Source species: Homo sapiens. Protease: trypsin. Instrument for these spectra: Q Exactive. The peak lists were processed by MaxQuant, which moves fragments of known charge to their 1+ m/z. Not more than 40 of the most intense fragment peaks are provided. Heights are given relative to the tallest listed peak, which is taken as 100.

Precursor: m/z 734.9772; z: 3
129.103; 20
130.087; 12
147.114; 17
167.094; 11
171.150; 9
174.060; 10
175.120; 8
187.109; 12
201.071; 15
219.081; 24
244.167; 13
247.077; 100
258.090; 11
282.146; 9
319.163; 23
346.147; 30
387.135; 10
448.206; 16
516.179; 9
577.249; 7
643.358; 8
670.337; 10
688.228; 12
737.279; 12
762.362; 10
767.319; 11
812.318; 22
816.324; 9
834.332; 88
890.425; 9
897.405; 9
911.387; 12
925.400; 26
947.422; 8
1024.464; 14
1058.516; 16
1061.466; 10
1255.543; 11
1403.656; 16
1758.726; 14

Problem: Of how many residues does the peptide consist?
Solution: Its length is 19 residues.

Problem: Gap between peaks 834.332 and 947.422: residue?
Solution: The gap amounts to 113.090; the matching residue is leucine or isoleucine (L/I) at residue mass 113.084.

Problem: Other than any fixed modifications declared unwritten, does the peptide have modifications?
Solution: Yes, it bears carbamidomethylation on C9, carbamidomethylation on H10 and carbamidomethylation on C14.

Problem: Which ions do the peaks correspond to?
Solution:
  147.11 y(1) +K
  319.16 y(3) +GD
  448.21 y(4) +E
  577.25 y(5) +E
  737.28 y(6) +C[Carbamidomethyl]
  834.33 y(7) +P
  947.42 y(8) +I
  1061.47 y(9) +N
  1255.54 y(10) +H[Carbamidomethyl]
  1758.73 y(15)
  247.08 b(2) +MD
  346.15 b(3) +V
  129.10 y(1)-H2O
  130.09 y(1)-NH3
  816.32 y(7)-H2O
  219.08 a(2)
  258.09 internal-PC[Carbamidomethyl]
  387.14 internal-PC[Carbamidomethyl]E
  516.18 internal-PC[Carbamidomethyl]EE
  688.23 internal-PC[Carbamidomethyl]EEGD

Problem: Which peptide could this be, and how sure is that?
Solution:
1. MDVVGTGQC[Carbamidomethyl]H[Carbamidomethyl]NIPC[Carbamidomethyl]EEGDK 90%

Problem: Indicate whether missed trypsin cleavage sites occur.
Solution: Zero missed sites.

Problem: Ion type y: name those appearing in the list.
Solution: y1, y3, y4, y5, y6, y7, y8, y9, y10 and y15.

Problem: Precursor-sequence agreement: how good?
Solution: Theory gives m/z 734.9786; the error is then -1.9 ppm.

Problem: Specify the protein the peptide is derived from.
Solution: Gamma-interferon-inducible protein 16 (IFI16, Q16666), residues 343 to 361.